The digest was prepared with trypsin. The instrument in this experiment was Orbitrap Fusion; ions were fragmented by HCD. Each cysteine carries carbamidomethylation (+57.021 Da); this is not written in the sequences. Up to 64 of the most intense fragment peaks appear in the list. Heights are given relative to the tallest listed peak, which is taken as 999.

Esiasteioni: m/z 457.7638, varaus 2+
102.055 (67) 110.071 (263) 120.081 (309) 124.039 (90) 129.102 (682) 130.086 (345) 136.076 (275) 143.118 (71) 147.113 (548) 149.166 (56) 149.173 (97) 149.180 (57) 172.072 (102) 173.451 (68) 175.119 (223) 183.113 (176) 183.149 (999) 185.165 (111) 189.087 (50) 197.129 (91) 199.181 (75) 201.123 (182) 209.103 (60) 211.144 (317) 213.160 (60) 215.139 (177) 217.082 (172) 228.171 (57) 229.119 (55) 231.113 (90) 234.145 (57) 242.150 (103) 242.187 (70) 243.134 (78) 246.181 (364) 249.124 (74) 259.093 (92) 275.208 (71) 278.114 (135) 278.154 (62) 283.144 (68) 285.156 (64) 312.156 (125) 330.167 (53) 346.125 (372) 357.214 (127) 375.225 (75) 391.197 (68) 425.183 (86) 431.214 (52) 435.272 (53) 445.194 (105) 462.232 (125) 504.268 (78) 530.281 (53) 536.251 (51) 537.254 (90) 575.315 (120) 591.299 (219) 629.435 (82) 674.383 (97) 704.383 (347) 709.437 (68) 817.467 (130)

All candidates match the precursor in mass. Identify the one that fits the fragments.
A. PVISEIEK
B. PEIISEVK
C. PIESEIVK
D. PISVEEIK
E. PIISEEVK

E: PIISEEVK. Matched b and y ions by option: 3 for A, 4 for B, 5 for C, 4 for D and 8 for E.

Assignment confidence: 0.99
Peak identities:
| m/z | ion |
|---|---|
| 102.06 | imm(E) |
| 129.10 | y1-18 |
| 130.09 | y1-17 |
| 147.11 | y1 |
| 183.15 | a2 |
| 211.14 | b2 |
| 228.17 | y2-18 |
| 246.18 | y2 |
| 312.16 | int. ISE-18 |
| 330.17 | int. ISE |
| 346.13 | int. SEE |
| 357.21 | y3-18 |
| 375.23 | y3 |
| 445.19 | int. SEEV |
| 504.27 | y4 |
| 591.30 | y5 |
| 704.38 | y6 |
| 817.47 | y7 |